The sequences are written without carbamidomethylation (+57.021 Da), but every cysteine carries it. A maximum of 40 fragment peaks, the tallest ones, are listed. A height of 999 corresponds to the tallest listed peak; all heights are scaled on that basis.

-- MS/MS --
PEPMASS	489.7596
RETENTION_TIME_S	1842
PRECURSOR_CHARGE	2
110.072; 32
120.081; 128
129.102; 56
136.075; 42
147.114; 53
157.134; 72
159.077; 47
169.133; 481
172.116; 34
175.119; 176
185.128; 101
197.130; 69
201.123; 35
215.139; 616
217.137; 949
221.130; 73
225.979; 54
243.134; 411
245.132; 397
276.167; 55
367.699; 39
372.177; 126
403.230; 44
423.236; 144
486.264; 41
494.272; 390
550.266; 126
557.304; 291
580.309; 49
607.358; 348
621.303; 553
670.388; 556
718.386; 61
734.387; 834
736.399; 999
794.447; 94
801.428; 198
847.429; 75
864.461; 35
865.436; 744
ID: IMIAM(ox)LDR (99%)
Calculated monoisotopic mass: 977.5038 Da | Mass error: +0.9 ppm | Bond coverage: 6 of 7 | Residues whose order the peaks leave open: L6-D7
Annotated peaks:
- int(IA-CO), 157.13
- y1, 175.12
- int(IA), 185.13
- a2, 217.14
- b2, 245.13
- y6++, 367.70
- y3, 403.23
- y4-CH4SO, 486.26
- y4, 550.27
- y5-CH4SO, 557.30
- y5, 621.30
- y6-CH4SO, 670.39
- y6, 734.39
- y7-CH4SO, 801.43
- y7, 865.44
Probably mixed in: LEELAFTR [z=2] - b2 243.13, y2 276.17, b3 372.18, y3 423.24, y4 494.27, y5 607.36, y6 736.40

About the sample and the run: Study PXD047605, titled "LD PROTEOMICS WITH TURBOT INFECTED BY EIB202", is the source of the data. The sample analysed here came from Scophthalmus maximus. Proteins were cut into peptides with trypsin. MS2 spectra: HCD, acquired on Q Exactive HF.